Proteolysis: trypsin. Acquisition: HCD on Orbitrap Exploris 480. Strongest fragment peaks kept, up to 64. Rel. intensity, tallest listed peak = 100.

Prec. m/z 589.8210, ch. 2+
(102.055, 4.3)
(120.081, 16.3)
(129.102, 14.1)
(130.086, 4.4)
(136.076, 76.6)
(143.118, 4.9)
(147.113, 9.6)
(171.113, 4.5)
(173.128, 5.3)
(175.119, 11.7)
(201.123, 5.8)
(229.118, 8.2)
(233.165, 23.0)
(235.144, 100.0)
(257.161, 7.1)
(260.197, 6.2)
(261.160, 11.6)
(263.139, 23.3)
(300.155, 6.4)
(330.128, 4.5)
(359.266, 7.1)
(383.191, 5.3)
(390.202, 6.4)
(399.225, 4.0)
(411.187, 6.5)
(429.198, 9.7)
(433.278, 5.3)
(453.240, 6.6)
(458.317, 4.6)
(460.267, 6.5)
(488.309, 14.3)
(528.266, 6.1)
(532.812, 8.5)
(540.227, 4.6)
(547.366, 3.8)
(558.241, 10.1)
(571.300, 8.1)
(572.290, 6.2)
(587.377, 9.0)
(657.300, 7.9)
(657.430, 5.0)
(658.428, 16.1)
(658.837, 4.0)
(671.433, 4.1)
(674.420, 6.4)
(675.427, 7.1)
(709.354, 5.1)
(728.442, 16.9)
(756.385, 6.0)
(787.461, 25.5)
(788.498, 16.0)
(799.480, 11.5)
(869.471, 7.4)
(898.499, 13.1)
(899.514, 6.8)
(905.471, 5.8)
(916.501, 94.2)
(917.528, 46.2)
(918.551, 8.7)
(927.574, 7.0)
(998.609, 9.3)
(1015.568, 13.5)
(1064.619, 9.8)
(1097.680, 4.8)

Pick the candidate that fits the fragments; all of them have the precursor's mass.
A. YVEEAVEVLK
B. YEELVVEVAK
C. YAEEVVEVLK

A = YVEEAVEVLK. Ion types: b and y; matched: 9 for A, 2 for B and 6 for C.

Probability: 99%
Explained peaks: {"immonium E": 102.055, "y1-18": 129.102, "y1-17": 130.086, "immonium Y": 136.076, "internal AV-28": 143.118, "y1": 147.113, "internal AV": 171.113, "internal VE-28": 201.123, "internal VE": 229.118, "a2": 235.144, "y2": 260.197, "b2": 263.139, "internal EAV": 300.155, "internal EEA": 330.128, "y3": 359.266, "internal AVEV": 399.225, "internal VEEA": 429.198, "y4": 488.309, "y5": 587.377, "y7": 787.461, "y8": 916.501, "y9": 1015.568}